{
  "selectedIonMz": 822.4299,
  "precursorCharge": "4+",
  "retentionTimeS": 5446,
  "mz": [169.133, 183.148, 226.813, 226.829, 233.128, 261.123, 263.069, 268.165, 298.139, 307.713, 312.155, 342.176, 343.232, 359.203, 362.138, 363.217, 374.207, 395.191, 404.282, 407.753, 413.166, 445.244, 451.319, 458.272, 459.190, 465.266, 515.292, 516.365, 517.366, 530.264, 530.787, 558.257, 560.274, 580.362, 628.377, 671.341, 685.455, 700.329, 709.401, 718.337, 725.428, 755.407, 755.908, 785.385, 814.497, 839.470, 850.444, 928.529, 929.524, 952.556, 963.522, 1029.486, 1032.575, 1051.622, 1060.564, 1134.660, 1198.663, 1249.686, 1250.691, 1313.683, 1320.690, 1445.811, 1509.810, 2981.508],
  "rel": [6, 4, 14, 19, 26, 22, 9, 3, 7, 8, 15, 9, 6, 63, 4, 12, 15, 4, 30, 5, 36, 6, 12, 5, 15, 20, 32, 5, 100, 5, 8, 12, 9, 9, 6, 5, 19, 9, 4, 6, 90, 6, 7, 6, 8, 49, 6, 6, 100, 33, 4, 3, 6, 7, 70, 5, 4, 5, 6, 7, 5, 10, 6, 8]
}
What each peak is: {"int(PY-28)": 233.13, "int(PY)": 261.12, "int(DM[Oxidation])": 263.07, "int(PLG)": 268.17, "int(PAE)": 298.14, "int(PVD)": 312.16, "y3-17": 342.18, "y3": 359.20, "int(VDM[Oxidation])": 362.14, "y7^2+": 363.22, "int(PYL)": 374.21, "b1": 404.28, "int(PAED)": 413.17, "int(PYLA)": 445.24, "y4": 458.27, "int(PVDM[Oxidation])": 459.19, "y5": 515.29, "b2": 517.37, "int(PVDM[Oxidation]V)": 558.26, "int(PYLAD)": 560.27, "y6": 628.38, "int(PVDM[Oxidation]VL)": 671.34, "b4": 685.46, "y7": 725.43, "y14^2+": 755.41, "y14^2+ M+1": 755.91, "b5": 814.50, "y8": 839.47, "b6": 929.52, "y9": 952.56, "a7": 1032.58, "y10": 1051.62, "b7": 1060.56, "y11-64": 1134.66, "y11": 1198.66, "y12-64": 1249.69, "y12-64 M+1": 1250.69, "y12": 1313.68, "b9": 1320.69, "y14-64": 1445.81, "y14": 1509.81}
Likeliest peptide: [TMTpro]-VLPAEDMPYLADGTPVDM[Oxidation]VLNPLGVPSR
Probability: 0.99
Also possible: none in contention
Mods: a TMTpro tag on the N-terminus and oxidation on M18 | Calculated monoisotopic mass: 3285.6950 Da | Intensity explained: 83% | Source protein: DNA-directed RNA polymerase subunit beta (rpoB, Q6MJ09) | Residues: 1120-1147 | Measured neutral mass: 3285.690 Da | Residues whose order the peaks leave open: P3-A4, P8-Y9, L10-T14, P15-V16, P26-R28

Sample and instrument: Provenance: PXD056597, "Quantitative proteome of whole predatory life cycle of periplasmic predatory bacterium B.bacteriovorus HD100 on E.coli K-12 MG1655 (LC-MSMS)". The sample derives from Bdellovibrio bacteriovorus HD100. Recorded for this sample: strain: HD100 and K-12 MG1655; material: cell pellet; genotype: wild type; medium: Ca/HEPES buffer. Digest: trypsin. Run on Orbitrap Fusion Lumos.